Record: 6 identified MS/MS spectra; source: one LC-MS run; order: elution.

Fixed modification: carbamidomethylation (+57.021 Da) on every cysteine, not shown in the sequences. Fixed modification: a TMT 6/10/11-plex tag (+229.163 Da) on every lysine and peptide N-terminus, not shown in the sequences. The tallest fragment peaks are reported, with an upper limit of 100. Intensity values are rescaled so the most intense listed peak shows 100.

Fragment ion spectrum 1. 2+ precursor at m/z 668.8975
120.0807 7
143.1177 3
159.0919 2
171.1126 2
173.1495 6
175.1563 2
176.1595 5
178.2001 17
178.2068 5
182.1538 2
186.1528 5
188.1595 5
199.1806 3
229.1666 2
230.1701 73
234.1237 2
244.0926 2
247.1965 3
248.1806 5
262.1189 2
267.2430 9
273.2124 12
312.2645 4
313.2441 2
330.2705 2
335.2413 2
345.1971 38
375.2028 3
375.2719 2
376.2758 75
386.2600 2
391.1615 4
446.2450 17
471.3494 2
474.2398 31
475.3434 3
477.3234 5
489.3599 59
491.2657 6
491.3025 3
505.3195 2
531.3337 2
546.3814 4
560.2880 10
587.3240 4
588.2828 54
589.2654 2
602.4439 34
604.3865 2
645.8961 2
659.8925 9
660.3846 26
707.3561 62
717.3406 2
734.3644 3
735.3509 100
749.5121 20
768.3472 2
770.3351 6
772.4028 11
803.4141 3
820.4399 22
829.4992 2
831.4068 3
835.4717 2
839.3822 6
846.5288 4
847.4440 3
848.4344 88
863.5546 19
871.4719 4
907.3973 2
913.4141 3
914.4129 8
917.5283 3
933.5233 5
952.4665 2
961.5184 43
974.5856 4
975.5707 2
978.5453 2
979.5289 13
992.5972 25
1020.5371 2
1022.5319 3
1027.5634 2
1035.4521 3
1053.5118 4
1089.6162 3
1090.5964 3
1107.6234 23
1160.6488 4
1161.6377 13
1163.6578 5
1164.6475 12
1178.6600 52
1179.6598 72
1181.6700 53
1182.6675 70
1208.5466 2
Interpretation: DENFILK
Match probability: 0.99
Identified fragments: F immonium (120.0807); whole tag (230.1701); int(NF-CO) (234.1237); int(EN) (244.0926); int(NF) (262.1189); b1 (345.1971); int(NFI) (375.2028); y1 (376.2758); int(ENF) (391.1615); a2 (446.2450); y2-H2O (471.3494); b2 (474.2398); y2 (489.3599); a3 (560.2880); b3 (588.2828); y3 (602.4439); p-H2O 2+ (659.8925); p-NH3 2+ (660.3846); a4 (707.3561); b4-H2O (717.3406); b4 (735.3509); y4 (749.5121); a5 (820.4399); b5-NH3 (831.4068); y5-NH3 (846.5288); b5 (848.4344); y5 (863.5546); a6 (933.5233); b6 (961.5184); y6-H2O (974.5856); y6-NH3 (975.5707); y6 (992.5972)

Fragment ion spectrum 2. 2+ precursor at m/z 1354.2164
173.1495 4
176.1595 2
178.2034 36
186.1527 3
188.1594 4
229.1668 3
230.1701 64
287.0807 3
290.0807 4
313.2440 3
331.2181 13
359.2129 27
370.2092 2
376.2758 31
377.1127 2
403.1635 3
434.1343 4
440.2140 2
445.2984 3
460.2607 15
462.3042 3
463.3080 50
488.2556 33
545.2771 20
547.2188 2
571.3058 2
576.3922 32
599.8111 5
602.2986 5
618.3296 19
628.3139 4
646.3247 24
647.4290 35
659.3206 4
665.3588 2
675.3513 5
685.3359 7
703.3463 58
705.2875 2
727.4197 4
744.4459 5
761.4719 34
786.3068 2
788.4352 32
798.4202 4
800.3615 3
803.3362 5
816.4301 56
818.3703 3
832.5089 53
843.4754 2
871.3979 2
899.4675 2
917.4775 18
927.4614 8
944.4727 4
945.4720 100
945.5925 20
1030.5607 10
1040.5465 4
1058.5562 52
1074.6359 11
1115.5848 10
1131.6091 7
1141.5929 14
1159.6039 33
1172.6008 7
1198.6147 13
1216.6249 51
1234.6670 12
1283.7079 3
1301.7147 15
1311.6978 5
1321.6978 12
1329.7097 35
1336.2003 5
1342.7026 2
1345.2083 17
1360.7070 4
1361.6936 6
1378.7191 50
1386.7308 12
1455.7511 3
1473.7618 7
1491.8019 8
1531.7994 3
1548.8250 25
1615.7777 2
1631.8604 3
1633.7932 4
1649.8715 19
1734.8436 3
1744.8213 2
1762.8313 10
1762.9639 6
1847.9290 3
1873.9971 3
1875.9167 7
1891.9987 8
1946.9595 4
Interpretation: EEGTGIELTGIGSCEIANALSK
Match probability: 0.99
Identified fragments: whole tag (230.1701); int(CE) (290.0807); a1 (331.2181); b1 (359.2129); int(IANA) (370.2092); y1 (376.2758); int(SCE) (377.1127); int(CEI) (403.1635); int(GSCE) (434.1343); y2-H2O (445.2984); a2 (460.2607); y2 (463.3080); b2 (488.2556); b3 (545.2771); y3 (576.3922); a4 (618.3296); b4-H2O (628.3139); b4 (646.3247); y4 (647.4290); a5 (675.3513); b5-H2O (685.3359); b5 (703.3463); y5-NH3 (744.4459); y5 (761.4719); a6 (788.4352); b6-H2O (798.4202); b6 (816.4301); y6 (832.5089); a7 (917.4775); b7-H2O (927.4614); b7 (945.4720); y7 (945.5925); a8 (1030.5607); b8-H2O (1040.5465); b8 (1058.5562); y8 (1074.6359); a9 (1131.6091); b9-H2O (1141.5929); b9 (1159.6039); b10-H2O (1198.6147); b10 (1216.6249); y9 (1234.6670); a11 (1301.7147); b11-H2O (1311.6978); y10 (1321.6978); b11 (1329.7097); p-H2O 2+ (1345.2083); y11-H2O (1360.7070); y11-NH3 (1361.6936); y11 (1378.7191); b12 (1386.7308); b13-H2O (1455.7511); b13 (1473.7618); y12 (1491.8019); y13-NH3 (1531.7994); y13 (1548.8250); b14-H2O (1615.7777); y14-H2O (1631.8604); b14 (1633.7932); y14 (1649.8715); a15 (1734.8436); b15-H2O (1744.8213); b15 (1762.8313); y15 (1762.9639); a16 (1847.9290); y16-H2O (1873.9971); b16 (1875.9167); y16 (1891.9987); b17 (1946.9595)

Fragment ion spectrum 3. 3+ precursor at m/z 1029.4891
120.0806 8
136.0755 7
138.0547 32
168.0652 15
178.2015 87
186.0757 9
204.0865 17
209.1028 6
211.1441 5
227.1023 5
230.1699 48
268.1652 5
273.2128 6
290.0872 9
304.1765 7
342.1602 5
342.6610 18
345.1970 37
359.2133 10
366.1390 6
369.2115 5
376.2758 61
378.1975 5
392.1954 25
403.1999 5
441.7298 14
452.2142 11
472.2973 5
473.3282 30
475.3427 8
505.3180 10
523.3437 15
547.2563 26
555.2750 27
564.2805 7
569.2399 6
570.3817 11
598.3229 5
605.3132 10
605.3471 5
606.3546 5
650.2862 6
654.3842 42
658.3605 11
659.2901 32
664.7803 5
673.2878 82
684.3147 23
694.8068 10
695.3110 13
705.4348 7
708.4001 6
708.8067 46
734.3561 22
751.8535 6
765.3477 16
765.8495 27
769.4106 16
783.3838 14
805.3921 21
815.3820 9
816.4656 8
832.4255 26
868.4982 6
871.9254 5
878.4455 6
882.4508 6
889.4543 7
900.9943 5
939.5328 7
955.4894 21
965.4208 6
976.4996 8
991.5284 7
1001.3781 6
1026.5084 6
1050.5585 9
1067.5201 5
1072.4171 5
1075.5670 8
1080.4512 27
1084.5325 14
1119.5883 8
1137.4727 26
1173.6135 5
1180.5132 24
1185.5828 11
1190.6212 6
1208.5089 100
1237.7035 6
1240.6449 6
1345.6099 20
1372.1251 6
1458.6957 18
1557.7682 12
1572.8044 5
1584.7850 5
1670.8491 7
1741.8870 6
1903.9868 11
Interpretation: DPYEACDGAHALVICTEWDMFK
Match probability: 0.99
Identified fragments: F immonium (120.0806); Y immonium (136.0755); int(AH) (209.1028); whole tag (230.1699); b1 (345.1970); y1 (376.2758); y2 (523.3437); b3 (605.3132); y3 (654.3842); b10 2+ (673.2878); b11 2+ (708.8067); b4 (734.3561); b12 2+ (765.3477); b12 2+ M+1 (765.8495); y4 (769.4106); b5 (805.3921); y5 (955.4894); b6 (965.4208); b7 (1080.4512); y6 (1084.5325); b8 (1137.4727); a9 (1180.5132); y7 (1185.5828); b9 (1208.5089); y8 (1345.6099); y9 (1458.6957); y10 (1557.7682); y11 (1670.8491); y12 (1741.8870)

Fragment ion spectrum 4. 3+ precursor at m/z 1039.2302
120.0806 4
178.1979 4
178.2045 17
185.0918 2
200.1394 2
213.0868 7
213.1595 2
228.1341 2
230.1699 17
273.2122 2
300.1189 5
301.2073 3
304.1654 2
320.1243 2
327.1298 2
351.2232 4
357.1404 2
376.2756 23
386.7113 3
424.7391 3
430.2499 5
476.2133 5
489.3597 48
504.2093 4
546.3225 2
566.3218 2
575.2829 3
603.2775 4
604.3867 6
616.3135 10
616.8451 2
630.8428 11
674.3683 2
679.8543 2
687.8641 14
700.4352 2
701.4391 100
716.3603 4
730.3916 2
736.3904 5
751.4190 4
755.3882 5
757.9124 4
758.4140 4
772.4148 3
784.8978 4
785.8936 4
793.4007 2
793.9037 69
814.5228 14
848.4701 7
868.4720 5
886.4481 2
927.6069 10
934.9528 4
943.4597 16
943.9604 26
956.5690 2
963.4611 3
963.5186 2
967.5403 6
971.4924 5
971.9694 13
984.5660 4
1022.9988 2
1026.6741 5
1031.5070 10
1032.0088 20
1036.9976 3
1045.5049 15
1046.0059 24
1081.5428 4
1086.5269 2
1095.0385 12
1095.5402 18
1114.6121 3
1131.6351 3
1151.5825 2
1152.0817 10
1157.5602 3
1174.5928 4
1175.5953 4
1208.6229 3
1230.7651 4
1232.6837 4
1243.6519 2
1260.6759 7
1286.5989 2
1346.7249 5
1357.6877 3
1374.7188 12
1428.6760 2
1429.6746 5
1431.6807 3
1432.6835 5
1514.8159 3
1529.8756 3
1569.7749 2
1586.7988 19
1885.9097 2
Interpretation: AEADRIVFENPDPSDGFVLIPDLK
Match probability: 0.99
Identified fragments: F immonium (120.0806); int(PS) (185.0918); int(PD) (213.0868); int(IV) (213.1595); whole tag (230.1699); a1 (273.2122); int(DPS) (300.1189); b1 (301.2073); int(GFV) (304.1654); int(DGF) (320.1243); int(NPD) (327.1298); y4 2+ (351.2232); int(PSDG) (357.1404); y1 (376.2756); b5 2+ (386.7113); b2 (430.2499); y2 (489.3597); int(PSDGF) (504.2093); b8 2+ (566.3218); int(PSDGFV) (603.2775); y3 (604.3867); b4 (616.3135); b9 2+ (630.8428); b10 2+ (687.8641); y4 (701.4391); b11 2+ (736.3904); b5-NH3 (755.3882); b5 (772.4148); b12-H2O 2+ (784.8978); b12 2+ (793.9037); y5 (814.5228); b6-NH3 (868.4720); y6 (927.6069); b15-NH3 2+ (934.9528); b15 2+ (943.4597); b15 2+ M+1 (943.9604); a7 (956.5690); b16-NH3 2+ (963.4611); b7-NH3 (967.5403); b16 2+ (971.9694); b7 (984.5660); y7 (1026.6741); b17-NH3 2+ (1036.9976); b17 2+ (1045.5049); b17 2+ M+1 (1046.0059); b18-NH3 2+ (1086.5269); b18 2+ (1095.0385); b18 2+ M+1 (1095.5402); b8-NH3 (1114.6121); b8 (1131.6351); b19 2+ (1151.5825); y9 (1230.7651); a9 (1232.6837); b9-NH3 (1243.6519); b9 (1260.6759); a10 (1346.7249); b10-NH3 (1357.6877); b10 (1374.7188); y12 (1529.8756); b12-NH3 (1569.7749); b12 (1586.7988); b15 (1885.9097)

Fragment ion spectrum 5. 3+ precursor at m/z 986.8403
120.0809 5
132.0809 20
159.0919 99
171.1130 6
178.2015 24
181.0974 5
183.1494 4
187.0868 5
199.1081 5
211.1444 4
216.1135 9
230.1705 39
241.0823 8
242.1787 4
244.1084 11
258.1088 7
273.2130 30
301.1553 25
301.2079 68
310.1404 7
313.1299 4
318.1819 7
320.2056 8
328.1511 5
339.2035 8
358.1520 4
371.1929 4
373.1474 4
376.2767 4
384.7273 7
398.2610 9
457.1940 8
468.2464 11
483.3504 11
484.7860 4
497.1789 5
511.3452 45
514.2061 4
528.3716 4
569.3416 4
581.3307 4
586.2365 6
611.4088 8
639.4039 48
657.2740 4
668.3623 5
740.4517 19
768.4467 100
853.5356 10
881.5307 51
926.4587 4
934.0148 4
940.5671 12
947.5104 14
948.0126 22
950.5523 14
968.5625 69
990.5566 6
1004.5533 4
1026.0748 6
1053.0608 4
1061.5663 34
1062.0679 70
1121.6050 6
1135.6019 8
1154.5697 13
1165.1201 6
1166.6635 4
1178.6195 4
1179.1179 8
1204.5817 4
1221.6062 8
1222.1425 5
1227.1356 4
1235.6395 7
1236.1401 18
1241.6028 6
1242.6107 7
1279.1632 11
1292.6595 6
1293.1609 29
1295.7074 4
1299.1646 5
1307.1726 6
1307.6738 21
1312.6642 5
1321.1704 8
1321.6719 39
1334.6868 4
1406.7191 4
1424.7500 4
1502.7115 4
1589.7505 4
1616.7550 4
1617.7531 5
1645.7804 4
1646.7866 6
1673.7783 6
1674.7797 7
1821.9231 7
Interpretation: APLQELSPTEEEALRLDFSNNGWL
Match probability: 0.99
Identified fragments: F immonium (120.0809); W immonium (159.0919); int(PT-CO) (171.1130); int(PT-H2O) (181.0974); int(PL-CO) (183.1494); int(PT) (199.1081); int(PL) (211.1444); int(GW-CO) (216.1135); whole tag (230.1705); int(GW) (244.1084); int(QE) (258.1088); a1 (273.2130); b1 (301.2079); int(PTE-H2O) (310.1404); y2 (318.1819); int(PTE) (328.1511); int(PLQ) (339.2035); int(NGW) (358.1520); int(LQE) (371.1929); int(SNNG) (373.1474); b2 (398.2610); int(PTEE) (457.1940); int(PLQE) (468.2464); a3 (483.3504); b3 (511.3452); int(PLQEL) (581.3307); int(PTEEE) (586.2365); a4 (611.4088); b4 (639.4039); int(PTEEEA) (657.2740); int(PLQELS) (668.3623); a5 (740.4517); b5 (768.4467); a6 (853.5356); b6 (881.5307); a7 (940.5671); b15 2+ (947.5104); b15 2+ M+1 (948.0126); b7-H2O (950.5523); b7 (968.5625); b17-NH3 2+ (1053.0608); b17 2+ (1061.5663); b17 2+ M+1 (1062.0679); b9 (1166.6635); b19 2+ (1178.6195); b19 2+ M+1 (1179.1179); y10-NH3 (1204.5817); y10 (1221.6062); b20-NH3 2+ (1227.1356); b20 2+ (1235.6395); b20 2+ M+1 (1236.1401); b21 2+ (1292.6595); b10 (1295.7074); b22-NH3 2+ (1312.6642); b22 2+ (1321.1704); y11 (1334.6868); b11 (1424.7500); y14-NH3 (1646.7866)

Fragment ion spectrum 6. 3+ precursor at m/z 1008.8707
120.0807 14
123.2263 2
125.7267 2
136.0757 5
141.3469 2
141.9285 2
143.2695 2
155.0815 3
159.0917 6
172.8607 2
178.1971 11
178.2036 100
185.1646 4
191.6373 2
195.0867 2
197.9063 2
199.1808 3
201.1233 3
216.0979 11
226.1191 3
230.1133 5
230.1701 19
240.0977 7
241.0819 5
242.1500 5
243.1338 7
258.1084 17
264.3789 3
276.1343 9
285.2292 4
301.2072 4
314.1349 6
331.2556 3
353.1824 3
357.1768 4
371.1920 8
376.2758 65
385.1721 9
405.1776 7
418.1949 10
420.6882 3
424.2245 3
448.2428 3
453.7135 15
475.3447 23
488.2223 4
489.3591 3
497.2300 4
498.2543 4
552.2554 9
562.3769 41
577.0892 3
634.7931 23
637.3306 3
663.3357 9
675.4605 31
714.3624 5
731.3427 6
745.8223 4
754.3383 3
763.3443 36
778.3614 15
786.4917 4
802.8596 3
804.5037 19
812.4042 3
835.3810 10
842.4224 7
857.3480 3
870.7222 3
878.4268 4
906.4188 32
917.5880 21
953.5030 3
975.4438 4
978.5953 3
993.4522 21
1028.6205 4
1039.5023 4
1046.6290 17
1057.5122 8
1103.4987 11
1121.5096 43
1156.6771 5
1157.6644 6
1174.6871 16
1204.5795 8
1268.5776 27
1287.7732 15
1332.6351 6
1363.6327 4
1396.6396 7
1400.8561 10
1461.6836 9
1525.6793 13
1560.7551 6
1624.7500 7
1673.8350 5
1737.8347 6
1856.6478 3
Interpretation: AM(ox)SQDGASQFQEVILQELELSVK
Match probability: 0.99
Identified fragments: F immonium (120.0807); int(LS) (201.1233); int(SQ) (216.0979); int(QE-CO) (230.1133); whole tag (230.1701); int(QE-H2O) (240.0977); int(LQ) (242.1500); int(EL) (243.1338); int(QE) (258.1084); int(QF) (276.1343); b1 (301.2072); int(LQE-H2O) (353.1824); int(QEV) (357.1768); int(LQE) (371.1920); y1 (376.2758); int(FQE) (405.1776); b2 (448.2428); y2 (475.3447); y3 (562.3769); b4 (663.3357); y4 (675.4605); b5-CH4SO (714.3624); b5 (778.3614); y5-H2O (786.4917); y5 (804.5037); b6 (835.3810); b7-CH4SO (842.4224); a7 (878.4268); b7 (906.4188); y6 (917.5880); b8-H2O (975.4438); b8 (993.4522); y7-H2O (1028.6205); y7 (1046.6290); b9-CH4SO (1057.5122); b9-H2O (1103.4987); b9 (1121.5096); y8-H2O (1156.6771); y8-NH3 (1157.6644); y8 (1174.6871); b10-CH4SO (1204.5795); b10 (1268.5776); y9 (1287.7732); b11-CH4SO (1332.6351); b11 (1396.6396); y10 (1400.8561); b12-CH4SO (1461.6836); b12 (1525.6793); b13-CH4SO (1560.7551); b13 (1624.7500); b14-CH4SO (1673.8350); b14 (1737.8347)

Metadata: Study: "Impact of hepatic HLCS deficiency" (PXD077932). The sample was taken from Mus musculus. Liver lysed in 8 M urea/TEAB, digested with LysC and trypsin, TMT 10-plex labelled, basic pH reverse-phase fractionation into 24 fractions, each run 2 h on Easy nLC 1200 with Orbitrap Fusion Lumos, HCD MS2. Sample details: run type: fraction series; material: liver; genotype: Hlcs floxed; time: 24 h fasted; tmt mix: eGFP-injected control and iCre-injected Hlcs liver knockout; fraction: 2. Digest: trypsin. The instrument was Orbitrap Fusion Lumos, and the fragmentation method was HCD.